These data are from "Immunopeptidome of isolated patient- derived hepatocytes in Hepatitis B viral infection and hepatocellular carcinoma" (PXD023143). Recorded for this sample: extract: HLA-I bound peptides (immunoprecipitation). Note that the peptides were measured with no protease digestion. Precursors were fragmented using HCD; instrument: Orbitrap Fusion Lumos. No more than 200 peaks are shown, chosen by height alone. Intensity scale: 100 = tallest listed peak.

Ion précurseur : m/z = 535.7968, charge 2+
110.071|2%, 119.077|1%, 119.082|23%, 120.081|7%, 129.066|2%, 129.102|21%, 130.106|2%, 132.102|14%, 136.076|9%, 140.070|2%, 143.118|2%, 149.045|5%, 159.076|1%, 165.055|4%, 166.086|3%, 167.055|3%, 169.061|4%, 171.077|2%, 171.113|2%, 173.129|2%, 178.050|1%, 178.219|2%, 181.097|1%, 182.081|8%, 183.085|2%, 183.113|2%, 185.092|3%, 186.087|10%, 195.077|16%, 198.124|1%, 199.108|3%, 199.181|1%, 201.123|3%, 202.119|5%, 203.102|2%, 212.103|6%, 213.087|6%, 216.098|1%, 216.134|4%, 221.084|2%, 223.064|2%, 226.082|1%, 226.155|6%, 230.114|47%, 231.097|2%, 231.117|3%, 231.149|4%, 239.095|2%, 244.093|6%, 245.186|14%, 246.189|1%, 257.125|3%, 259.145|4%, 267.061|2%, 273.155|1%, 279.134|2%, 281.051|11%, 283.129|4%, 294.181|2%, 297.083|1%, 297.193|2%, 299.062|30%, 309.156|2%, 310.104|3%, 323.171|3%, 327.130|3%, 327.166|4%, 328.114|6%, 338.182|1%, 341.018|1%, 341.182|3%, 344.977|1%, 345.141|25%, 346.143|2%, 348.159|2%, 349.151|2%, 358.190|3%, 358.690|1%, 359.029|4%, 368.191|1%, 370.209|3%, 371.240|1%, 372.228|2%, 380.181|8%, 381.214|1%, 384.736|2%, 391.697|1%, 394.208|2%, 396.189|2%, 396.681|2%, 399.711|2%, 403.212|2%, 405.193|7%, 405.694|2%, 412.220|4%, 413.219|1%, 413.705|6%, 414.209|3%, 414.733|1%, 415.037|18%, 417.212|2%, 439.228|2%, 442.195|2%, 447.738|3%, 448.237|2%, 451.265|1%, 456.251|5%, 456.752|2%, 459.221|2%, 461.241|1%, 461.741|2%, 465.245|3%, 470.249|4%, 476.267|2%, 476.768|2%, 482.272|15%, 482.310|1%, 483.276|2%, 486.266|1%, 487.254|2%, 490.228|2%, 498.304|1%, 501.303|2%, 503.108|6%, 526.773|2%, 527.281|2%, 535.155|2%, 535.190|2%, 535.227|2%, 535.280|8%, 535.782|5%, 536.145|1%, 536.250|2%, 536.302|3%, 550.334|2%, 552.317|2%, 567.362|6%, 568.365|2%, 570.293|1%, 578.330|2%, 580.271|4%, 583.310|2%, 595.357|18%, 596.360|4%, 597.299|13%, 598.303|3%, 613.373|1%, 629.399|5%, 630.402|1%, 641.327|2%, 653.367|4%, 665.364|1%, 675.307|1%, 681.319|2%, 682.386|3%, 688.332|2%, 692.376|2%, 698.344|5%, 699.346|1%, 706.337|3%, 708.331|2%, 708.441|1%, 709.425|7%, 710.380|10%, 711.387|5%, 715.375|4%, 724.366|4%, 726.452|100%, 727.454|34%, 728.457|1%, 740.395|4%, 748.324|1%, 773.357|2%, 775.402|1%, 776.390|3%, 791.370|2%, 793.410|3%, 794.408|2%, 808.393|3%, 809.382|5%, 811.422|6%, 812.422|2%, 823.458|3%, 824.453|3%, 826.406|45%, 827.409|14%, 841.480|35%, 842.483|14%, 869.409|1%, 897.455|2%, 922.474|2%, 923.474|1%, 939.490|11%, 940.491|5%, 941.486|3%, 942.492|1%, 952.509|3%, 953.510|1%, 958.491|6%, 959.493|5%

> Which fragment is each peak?
132.10 -> y1 +L; 245.19 -> y2 +L; 501.30 -> y5 +AGQ; 629.40 -> y6 +K; 726.45 -> y7 +P; 841.48 -> y8 +D; 230.11 -> b2 +TQ; 345.14 -> b3 +D; 442.20 -> b4 +P; 570.29 -> b5 +K; 641.33 -> b6 +A; 698.34 -> b7 +G; 826.41 -> b8 +Q; 413.71 -> b8++; 939.49 -> b9 +L; 470.25 -> b9++; 709.43 -> y7-NH3; 952.51 -> y9-NH3; 476.27 -> y9-H2O++; 212.10 -> b2-H2O; 213.09 -> b2-NH3; 327.13 -> b3-H2O; 328.11 -> b3-NH3; 681.32 -> b7-NH3; 808.39 -> b8-H2O; 809.38 -> b8-NH3; 405.19 -> b8-NH3++; 461.24 -> b9-H2O++; 202.12 -> a2; 527.28 -> prec-NH3++; 129.07 -> int AG; 186.09 -> int GQ; 216.10 -> int QD-CO; 226.16 -> int PK; 244.09 -> int QD; 257.13 -> int AGQ; 297.19 -> int PKA; 341.18 -> int DPK; 370.21 -> int AGQL; 412.22 -> int DPKA; 482.27 -> int PKAGQ; 595.36 -> int PKAGQL; 231.12 -> b2 isotope; 246.19 -> y2 isotope; 346.14 -> b3 isotope; 405.69 -> b8-NH3++ isotope; 414.21 -> b8++ isotope; 476.77 -> y9-H2O++ isotope; 483.28 -> int PKAGQ isotope; 596.36 -> int PKAGQL isotope; 630.40 -> y6 isotope; 699.35 -> b7 isotope; 727.45 -> y7 isotope; 728.46 -> y7 2nd isotope; 827.41 -> b8 isotope; 842.48 -> y8 isotope; 940.49 -> b9 isotope; 941.49 -> b9 2nd isotope; 942.49 -> b9 3rd isotope; 953.51 -> y9-NH3 isotope

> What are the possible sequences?
TQDPKAGQLL
Conf.: 0.90
Not ruled out: TQDPKAGQLI (0.10)
Leucine and isoleucine cannot be told apart here.

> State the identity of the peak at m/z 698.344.
m/z 698.344, ion b7, the first 7 residues (TQDPKAG), charge 1+.